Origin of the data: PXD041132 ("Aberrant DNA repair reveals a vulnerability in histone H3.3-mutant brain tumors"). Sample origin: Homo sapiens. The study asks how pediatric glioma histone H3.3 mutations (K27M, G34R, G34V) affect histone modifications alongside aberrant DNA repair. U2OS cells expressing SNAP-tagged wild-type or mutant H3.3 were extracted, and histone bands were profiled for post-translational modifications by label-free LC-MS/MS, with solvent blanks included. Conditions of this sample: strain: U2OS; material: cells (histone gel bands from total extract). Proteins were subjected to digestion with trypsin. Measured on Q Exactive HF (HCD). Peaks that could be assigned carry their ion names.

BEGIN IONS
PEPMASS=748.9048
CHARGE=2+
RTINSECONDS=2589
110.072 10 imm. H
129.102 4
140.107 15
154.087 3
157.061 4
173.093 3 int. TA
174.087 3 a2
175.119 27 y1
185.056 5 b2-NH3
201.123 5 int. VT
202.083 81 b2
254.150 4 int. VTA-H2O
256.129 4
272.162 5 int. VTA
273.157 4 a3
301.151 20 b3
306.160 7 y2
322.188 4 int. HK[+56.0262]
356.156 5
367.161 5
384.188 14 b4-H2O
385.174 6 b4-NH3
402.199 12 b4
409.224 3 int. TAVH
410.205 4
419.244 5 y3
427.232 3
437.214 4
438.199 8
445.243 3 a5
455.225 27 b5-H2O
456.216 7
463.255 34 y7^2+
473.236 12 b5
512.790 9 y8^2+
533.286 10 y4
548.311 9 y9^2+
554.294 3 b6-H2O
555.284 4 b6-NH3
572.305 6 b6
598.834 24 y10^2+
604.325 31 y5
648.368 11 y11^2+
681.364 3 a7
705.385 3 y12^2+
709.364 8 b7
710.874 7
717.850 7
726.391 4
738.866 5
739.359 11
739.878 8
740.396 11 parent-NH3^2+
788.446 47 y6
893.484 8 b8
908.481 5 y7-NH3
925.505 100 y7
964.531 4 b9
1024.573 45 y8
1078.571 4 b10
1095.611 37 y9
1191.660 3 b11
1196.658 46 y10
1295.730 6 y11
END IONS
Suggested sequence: SNVTAVHK[+56.0262]ANIMR, probability 90%
Modifications: propionylation on K8 | Elemental formula: C63H109N21O19S | Theoretical neutral mass: 1495.7929 Da | Matched intensity: 87% | Protein: Isocitrate dehydrogenase [NAD] subunit alpha, mitochondrial (IDH3A, P50213) | Position in protein: 193-205 | Neutral mass: 1495.795 Da | Residues the ladder does not order: none